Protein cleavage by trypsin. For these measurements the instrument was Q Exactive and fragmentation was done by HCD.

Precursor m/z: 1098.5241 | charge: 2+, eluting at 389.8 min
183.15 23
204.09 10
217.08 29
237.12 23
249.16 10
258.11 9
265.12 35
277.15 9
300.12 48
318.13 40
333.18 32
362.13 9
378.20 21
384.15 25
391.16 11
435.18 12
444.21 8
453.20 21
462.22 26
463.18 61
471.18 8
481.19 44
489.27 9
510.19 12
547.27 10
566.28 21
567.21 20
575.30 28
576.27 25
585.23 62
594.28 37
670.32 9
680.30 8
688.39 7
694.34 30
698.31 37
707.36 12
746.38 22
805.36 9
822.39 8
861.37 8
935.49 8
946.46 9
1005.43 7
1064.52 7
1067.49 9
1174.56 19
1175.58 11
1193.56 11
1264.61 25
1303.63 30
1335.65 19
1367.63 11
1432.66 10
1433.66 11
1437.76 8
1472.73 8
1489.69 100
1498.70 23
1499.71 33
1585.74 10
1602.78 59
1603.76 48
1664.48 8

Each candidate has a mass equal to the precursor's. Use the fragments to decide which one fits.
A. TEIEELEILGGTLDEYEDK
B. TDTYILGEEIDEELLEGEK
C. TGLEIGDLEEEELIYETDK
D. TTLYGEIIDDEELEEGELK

Best fit: B
Count of matched b and y ions: 0 for A, 14 for B, 0 for C and 2 for D.

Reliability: very strong
Labelled peaks: 1489.69 = y13+ | 463.18 = b4-H2O+ | 1602.78 = y14+ | 300.12 = b3-H2O+ | 481.19 = b4+ | 318.13 = b3+ | 594.28 = b5+ | 265.12 = internal-TY | 333.18 = y3+ | 1303.63 = y11+ | 217.08 = b2+ | 575.30 = y5+ | 462.22 = y4+ | 576.27 = b5-H2O+ | 237.12 = internal-TY-CO | 746.38 = b7-H2O+ | 378.20 = internal-TYI | 566.28 = a5+ | 453.20 = a4+ | 707.36 = b6+ | 1433.66 = y12+ isotope | 1585.74 = y14-NH3+ | 1432.66 = y12+ | 249.16 = internal-YI-CO | 277.15 = internal-YI | 946.46 = y8+ | 444.21 = y4-H2O+ | 688.39 = y6+